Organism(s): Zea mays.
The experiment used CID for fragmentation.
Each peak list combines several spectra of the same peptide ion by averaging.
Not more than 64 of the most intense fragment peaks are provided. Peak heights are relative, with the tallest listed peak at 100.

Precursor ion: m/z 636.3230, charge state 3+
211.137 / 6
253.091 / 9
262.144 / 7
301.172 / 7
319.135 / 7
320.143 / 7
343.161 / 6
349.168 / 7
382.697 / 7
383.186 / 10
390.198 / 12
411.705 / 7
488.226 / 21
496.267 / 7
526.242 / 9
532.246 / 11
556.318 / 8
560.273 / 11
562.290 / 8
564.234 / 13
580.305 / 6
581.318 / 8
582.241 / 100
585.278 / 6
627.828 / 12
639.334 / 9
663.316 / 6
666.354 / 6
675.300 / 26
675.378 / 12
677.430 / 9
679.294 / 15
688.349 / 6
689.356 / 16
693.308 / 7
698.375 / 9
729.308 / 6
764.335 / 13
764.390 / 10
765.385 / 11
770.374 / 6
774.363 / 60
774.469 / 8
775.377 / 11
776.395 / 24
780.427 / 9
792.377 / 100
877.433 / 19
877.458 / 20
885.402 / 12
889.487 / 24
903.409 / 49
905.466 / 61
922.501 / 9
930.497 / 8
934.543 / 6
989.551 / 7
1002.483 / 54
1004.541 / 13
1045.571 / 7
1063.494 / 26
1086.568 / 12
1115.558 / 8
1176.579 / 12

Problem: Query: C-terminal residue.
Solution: Histidine, H.

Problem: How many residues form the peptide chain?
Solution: Its length is 16 residues.

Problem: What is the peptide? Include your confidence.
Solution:
1) HDVTEPLLVEVDQIYH - secure

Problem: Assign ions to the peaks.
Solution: 253.091 (b2), 319.135 (y2), 343.161 (internal VDQ), 560.273 (y4), 564.234 (b5-H2O), 582.241 (b5), 675.300 (y5), 679.294 (b6), 764.390 (a7), 774.363 (y6), 775.377 (y6 13C), 792.377 (b7), 877.458 (a8), 885.402 (y7-H2O), 903.409 (y7), 905.466 (b8), 1002.483 (y8), 1004.541 (b9), 1115.558 (y9)

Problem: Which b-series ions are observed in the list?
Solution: b2, b5, b6, b7, b8 and b9.

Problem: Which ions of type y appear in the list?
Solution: y2, y4, y5, y6, y7, y8 and y9.

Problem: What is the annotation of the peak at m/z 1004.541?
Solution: The m/z 1004.541 peak is b9, meaning the first 9 residues (HDVTEPLLV), charge 1+.